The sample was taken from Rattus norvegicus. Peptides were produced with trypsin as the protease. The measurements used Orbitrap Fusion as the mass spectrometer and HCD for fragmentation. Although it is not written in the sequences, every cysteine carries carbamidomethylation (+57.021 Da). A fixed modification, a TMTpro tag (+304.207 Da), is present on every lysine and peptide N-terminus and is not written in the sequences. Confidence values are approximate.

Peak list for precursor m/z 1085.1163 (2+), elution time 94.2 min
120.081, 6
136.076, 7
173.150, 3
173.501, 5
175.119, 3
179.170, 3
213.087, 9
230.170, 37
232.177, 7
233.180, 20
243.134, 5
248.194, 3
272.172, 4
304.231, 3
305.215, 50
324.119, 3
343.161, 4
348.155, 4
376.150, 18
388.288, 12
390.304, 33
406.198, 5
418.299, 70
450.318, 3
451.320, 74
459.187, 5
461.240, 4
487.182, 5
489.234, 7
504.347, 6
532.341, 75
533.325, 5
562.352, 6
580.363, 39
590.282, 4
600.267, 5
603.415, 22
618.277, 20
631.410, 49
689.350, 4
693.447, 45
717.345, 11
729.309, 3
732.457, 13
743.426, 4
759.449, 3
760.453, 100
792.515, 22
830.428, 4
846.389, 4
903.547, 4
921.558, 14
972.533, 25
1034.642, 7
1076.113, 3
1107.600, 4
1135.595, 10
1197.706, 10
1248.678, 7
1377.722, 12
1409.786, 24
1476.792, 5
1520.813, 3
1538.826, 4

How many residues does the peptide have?
Residue count: 13.

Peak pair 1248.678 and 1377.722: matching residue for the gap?
The residue mass of glutamate (E) is 129.043, which matches the gap of 129.044.

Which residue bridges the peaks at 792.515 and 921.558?
The residue matching the gap of 129.043 is glutamate (E), residue mass 129.043.

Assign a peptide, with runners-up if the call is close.
LNVEPDYLEVLEK
Chance of being right: 99%

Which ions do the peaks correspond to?
451.320	y1
580.363	y2
693.447	y3
792.515	y4
921.558	y5
1034.642	y6
1197.706	y7
1409.786	y9
1538.826	y10
418.299	b1
532.341	b2
631.410	b3
760.453	b4
972.533	b6
1135.595	b7
1248.678	b8
1377.722	b9
1476.792	b10
562.352	y2-H2O
903.547	y5-H2O
1520.813	y10-H2O
743.426	b4-NH3
390.304	a1
504.347	a2
603.415	a3
732.457	a4
1107.600	a7
1076.113	precursor-H2O²⁺
213.087	int(PD)
243.134	int(LE)
343.161	int(NVE)
376.150	int(PDY)
406.198	int(YLE)
489.234	int(PDYL)
618.277	int(PDYLE)
717.345	int(PDYLEV)
136.076	imm(Y)
305.215	whole tag

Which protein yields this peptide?
SLIT and NTRK-like family, member 5 (Slitrk5, M0R9U3), residues 939 to 951.

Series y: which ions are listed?
y1, y2, y3, y4, y5, y6, y7, y9 and y10.

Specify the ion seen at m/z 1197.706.
m/z 1197.706 is labelled y7, which refers to the last 7 residues (YLEVLEK), charge 1+.